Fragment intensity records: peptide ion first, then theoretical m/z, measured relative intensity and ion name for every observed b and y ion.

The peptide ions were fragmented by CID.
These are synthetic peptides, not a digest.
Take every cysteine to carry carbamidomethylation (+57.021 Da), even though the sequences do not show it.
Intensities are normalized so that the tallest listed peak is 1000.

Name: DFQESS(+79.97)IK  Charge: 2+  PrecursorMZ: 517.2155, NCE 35
147.11|20 y1
260.20|40 y2
263.10|300 b2
322.14|20 y5 2+
386.17|290 y6 2+
391.16|140 b3
427.20|170 y3
459.70|1000 y7 2+
607.24|70 b5
643.27|310 y5
771.33|370 y6
887.32|20 b7

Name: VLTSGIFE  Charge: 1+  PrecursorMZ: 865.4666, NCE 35
295.13|120 y2
314.21|40 b3
401.24|10 b4
408.21|20 y3
458.26|190 b5
465.23|40 y4
552.27|200 y5
571.34|1000 b6
653.31|340 y6
718.41|540 b7
766.40|30 y7

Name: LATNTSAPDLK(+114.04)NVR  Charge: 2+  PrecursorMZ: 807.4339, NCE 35
274.19|10 y2
388.23|70 y3
400.22|30 b4
478.27|20 y7 2+
501.27|30 b5
557.30|20 y9 2+
588.30|40 b6
607.83|60 y10 2+
613.82|40 b11 2+
630.37|90 y4
659.34|120 b7
664.85|70 y11 2+
715.37|190 y12 2+
743.45|210 y5
750.89|220 y13 2+
756.39|40 b8
858.48|20 y6
871.42|20 b9
955.53|1000 y7
984.50|20 b10
1026.57|290 y8
1113.60|250 y9
1214.65|60 y10
1226.64|40 b11
1328.69|10 y11
1439.75|40 b13

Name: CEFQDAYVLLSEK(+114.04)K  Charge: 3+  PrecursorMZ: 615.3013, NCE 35
259.65|10 y3 2+
290.08|50 b2
359.71|100 y5 2+
389.25|390 y2
416.25|120 y6 2+
437.15|40 b3
465.78|100 y7 2+
518.29|290 y3
547.32|50 y8 2+
565.21|130 b4
582.83|60 y9 2+
605.33|1000 y4
640.35|40 y10 2+
680.23|30 b5
704.38|80 y11 2+
718.41|680 y5
751.27|160 b6
777.91|380 y12 2+
831.49|360 y6
842.43|20 y13 2+
849.40|70 b13 2+
914.33|330 b7
930.56|60 y7
1013.40|500 b8
1126.49|180 b9
1239.57|20 b10

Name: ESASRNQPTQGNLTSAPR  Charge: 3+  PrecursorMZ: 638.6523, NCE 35
272.17|111 y2
343.21|111 y3
430.24|378 y4
472.25|67 y9 2+
486.23|89 b9 2+
531.29|911 y5
550.26|156 b10 2+
571.30|1000 y11 2+
578.77|44 b11 2+
644.37|156 y6
645.30|44 b6
692.33|422 b13 2+
742.86|111 b14 2+
758.42|133 y7
770.40|67 y14 2+
773.35|311 b7
786.37|67 b15 2+
813.92|156 y15 2+
815.44|667 y8
821.89|67 b16 2+
849.44|133 y16 2+
943.50|222 y9
971.45|44 b9
1044.54|44 y10
1141.60|67 y11

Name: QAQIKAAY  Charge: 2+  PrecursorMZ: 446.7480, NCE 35
182.08|1000 y1
200.10|122 b2
253.12|176 y2
283.17|27 y5 2+
324.16|122 y3
328.16|81 b3
347.20|122 y6 2+
356.21|135 b7 2+
452.25|811 y4
565.33|432 y5
569.34|27 b5
640.38|41 b6
693.39|270 y6
711.41|297 b7
764.43|27 y7

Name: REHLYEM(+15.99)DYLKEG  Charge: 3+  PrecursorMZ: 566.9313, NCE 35
205.08|20 y2
268.65|30 b4 2+
286.15|30 b2
333.18|110 y3
350.18|70 b5 2+
414.70|190 b6 2+
423.21|200 b3
436.20|120 y7 2+
446.26|200 y4
488.22|150 b7 2+
500.72|380 y8 2+
536.29|480 b4
545.73|1000 b8 2+
582.25|20 y9 2+
609.32|120 y5
627.27|320 b9 2+
638.79|50 y10 2+
683.81|530 b10 2+
699.36|130 b5
707.32|30 y11 2+
724.35|120 y6
747.86|230 b11 2+
771.84|30 y12 2+
812.38|20 b12 2+
828.40|60 b6
871.39|180 y7
975.44|10 b7
1000.43|120 y8
1090.46|20 b8
1163.49|30 y9
1253.53|20 b9
1366.61|30 b10

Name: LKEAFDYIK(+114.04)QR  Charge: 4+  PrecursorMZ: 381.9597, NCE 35
175.12|40 y1
242.19|40 b2
273.16|230 y3 2+
274.49|80 y5 3+
295.17|140 b5 2+
303.18|190 y2
312.83|70 y6 3+
329.70|310 y4 2+
352.68|250 b6 2+
361.86|70 y7 3+
371.23|60 b3
408.22|90 b9 3+
411.24|340 y5 2+
428.55|10 y9 3+
434.22|50 b7 2+
442.27|40 b4
450.91|40 b10 3+
468.75|330 y6 2+
471.25|1000 y10 3+
542.28|20 y7 2+
545.32|200 y3
589.33|40 b5
658.40|40 y4
704.36|50 b6
867.42|30 b7

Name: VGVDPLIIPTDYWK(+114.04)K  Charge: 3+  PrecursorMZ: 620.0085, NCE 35
256.17|50 b3
369.70|40 y4 2+
371.19|190 b4
389.25|30 y2
427.21|40 y5 2+
468.25|10 b5
526.26|1000 y7 2+
575.33|130 y3
581.33|110 b6
582.81|590 y8 2+
639.35|10 y9 2+
694.41|570 b7
695.89|210 y10 2+
738.39|50 y4
744.42|750 y11 2+
801.93|270 y12 2+
807.50|460 b8
851.46|230 y13 2+
853.42|70 y5
856.46|30 b14 2+
879.97|580 y14 2+
954.47|40 y6
1005.60|10 b10
1051.52|380 y7
1120.62|30 b11
1164.60|50 y8

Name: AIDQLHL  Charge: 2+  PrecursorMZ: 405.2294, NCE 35
185.13|260 b2
269.16|30 y2
300.16|50 b3
313.17|40 y5 2+
339.68|20 b6 2+
369.71|40 y6 2+
382.24|50 y3
428.21|20 b4
510.30|50 y4
541.30|20 b5
625.33|1000 y5
678.36|20 b6

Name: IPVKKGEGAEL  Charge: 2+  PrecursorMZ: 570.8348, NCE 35
211.14|30 b2
310.21|20 b3
438.31|20 b4
440.77|20 b9 2+
465.77|40 y9 2+
505.29|240 b10 2+
514.29|1000 y10 2+
703.36|50 y7
752.47|20 b7
831.46|80 y8
880.53|30 b9
930.53|80 y9
1027.58|30 y10

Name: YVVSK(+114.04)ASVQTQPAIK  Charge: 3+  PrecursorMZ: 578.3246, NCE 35
260.20|10 y2
263.14|340 b2
329.20|30 y6 2+
346.19|10 b5 2+
362.21|80 b3
393.23|50 y7 2+
425.23|20 b7 2+
428.29|130 y4
442.76|50 y8 2+
449.24|30 b4
474.76|60 b8 2+
486.28|50 y9 2+
521.80|130 y10 2+
538.79|80 b9 2+
556.35|90 y5
589.31|20 b10 2+
642.87|60 y11 2+
653.34|50 b11 2+
657.39|150 y6
686.38|430 y12 2+
691.38|40 b5
735.92|1000 y13 2+
737.39|90 b13 2+
762.41|20 b6
785.45|230 y7
793.93|150 b14 2+
849.45|30 b7
948.51|20 b8
1042.59|10 y10

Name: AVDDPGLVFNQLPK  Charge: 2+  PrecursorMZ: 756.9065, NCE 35
244.17|160 y2
286.14|40 b3
357.25|90 y3
401.17|250 b4
485.31|50 y4
498.22|70 b5
555.24|40 b6
556.83|980 y10 2+
599.35|230 y5
614.34|260 y11 2+
668.33|480 b7
671.85|210 y12 2+
721.39|10 y13 2+
746.42|740 y6
767.39|330 b8
845.49|690 y7
914.46|170 b9
958.57|90 y8
1015.59|130 y9
1028.50|50 b10
1112.65|1000 y10
1156.56|140 b11
1227.67|100 y11
1269.65|520 b12
1342.70|120 y12

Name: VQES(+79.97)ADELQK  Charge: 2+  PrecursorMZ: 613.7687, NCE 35
228.13|150 b2
275.17|30 y2
357.18|70 b3
388.26|60 y3
435.68|80 y7 2+
500.21|20 y8 2+
517.30|70 y4
524.18|20 b4
564.23|1000 y9 2+
595.21|110 b5
632.33|100 y5
703.36|40 y6
710.24|40 b6
839.28|20 b7
870.36|100 y7
952.37|20 b8
999.40|170 y8
1080.42|40 b9